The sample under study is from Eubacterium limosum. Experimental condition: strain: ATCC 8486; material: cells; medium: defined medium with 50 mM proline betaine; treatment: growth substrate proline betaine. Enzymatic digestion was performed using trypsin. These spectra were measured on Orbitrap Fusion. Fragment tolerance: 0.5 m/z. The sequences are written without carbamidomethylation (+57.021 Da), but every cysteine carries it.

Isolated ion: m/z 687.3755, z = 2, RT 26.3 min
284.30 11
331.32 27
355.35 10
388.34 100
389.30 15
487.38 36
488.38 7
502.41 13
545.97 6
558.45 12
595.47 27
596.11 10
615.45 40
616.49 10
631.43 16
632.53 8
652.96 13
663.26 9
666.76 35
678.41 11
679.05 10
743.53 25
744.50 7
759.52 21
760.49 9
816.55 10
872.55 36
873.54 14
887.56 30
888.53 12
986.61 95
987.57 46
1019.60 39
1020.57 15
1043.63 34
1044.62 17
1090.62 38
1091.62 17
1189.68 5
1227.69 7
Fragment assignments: 331.32 (y3) | 388.34 (y4) | 487.38 (y5) | 558.45 (y6) | 615.45 (y7) | 743.53 (y8) | 872.55 (y9) | 1019.60 (y10) | 1090.62 (y11) | 545.97 (y11²⁺) | 1189.68 (y12) | 595.47 (y12²⁺) | 284.30 (b3) | 355.35 (b4) | 502.41 (b5) | 631.43 (b6) | 759.52 (b7) | 816.55 (b8) | 887.56 (b9) | 986.61 (b10) | 1043.63 (b11) | 1227.69 (b13) | 678.41 (prec-H2O²⁺) | 389.30 (y4+i) | 488.38 (y5+i) | 616.49 (y7+i) | 632.53 (b6+i) | 744.50 (y8+i) | 760.49 (b7+i) | 873.54 (y9+i) | 888.53 (b9+i) | 987.57 (b10+i) | 1020.57 (y10+i) | 1044.62 (b11+i) | 1091.62 (y11+i)
Match: ALVAFEQGAVGPSK, secure
Error: +1.0 ppm
Intensity explained: 91%
Cleavages seen: 11 of 13
Observed mass: 1372.736 Da